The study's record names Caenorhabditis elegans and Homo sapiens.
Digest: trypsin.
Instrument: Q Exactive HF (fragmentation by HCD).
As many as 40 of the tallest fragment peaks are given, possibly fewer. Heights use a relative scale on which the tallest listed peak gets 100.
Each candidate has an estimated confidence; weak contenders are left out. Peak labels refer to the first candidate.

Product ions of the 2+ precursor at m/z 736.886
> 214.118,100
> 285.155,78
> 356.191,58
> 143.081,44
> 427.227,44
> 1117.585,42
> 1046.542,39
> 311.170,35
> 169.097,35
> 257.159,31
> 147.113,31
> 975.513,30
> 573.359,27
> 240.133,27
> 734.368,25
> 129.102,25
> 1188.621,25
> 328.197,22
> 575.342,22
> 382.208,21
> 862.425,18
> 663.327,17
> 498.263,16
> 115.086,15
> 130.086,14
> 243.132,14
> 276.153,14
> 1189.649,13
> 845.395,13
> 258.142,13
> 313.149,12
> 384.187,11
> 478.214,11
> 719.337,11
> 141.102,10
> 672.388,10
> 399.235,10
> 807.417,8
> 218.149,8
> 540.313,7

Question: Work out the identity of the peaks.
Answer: 147.113 [y1 +K], 276.153 [y2 +E], 478.214 [y4 +SD], 663.327 [y5 +K[Carbamidomethyl]], 734.368 [y6 +A], 862.425 [y7 +Q], 975.513 [y8 +L], 1046.542 [y9 +A], 1117.585 [y10 +A], 1188.621 [y11 +A], 143.081 [b2 +AA], 214.118 [b3 +A], 285.155 [b4 +A], 356.191 [b5 +A], 427.227 [b6 +A], 498.263 [b7 +A], 129.102 [y1-H2O], 130.086 [y1-NH3], 258.142 [y2-H2O], 845.395 [y7-NH3], 115.086 [a2], 257.159 [a4], 328.197 [a5], 399.235 [a6]

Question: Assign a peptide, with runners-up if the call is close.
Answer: AAAAAAALQAK[Carbamidomethyl]SDEK
Confidence: 90%

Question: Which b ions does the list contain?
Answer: b2, b3, b4, b5, b6 and b7.

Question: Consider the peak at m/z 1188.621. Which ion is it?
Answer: The ion observed at m/z 1188.621 is y11. It represents the last 11 residues (AAALQAKSDEK), charge 1+.

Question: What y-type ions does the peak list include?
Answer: y1, y2, y4, y5, y6, y7, y8, y9, y10 and y11.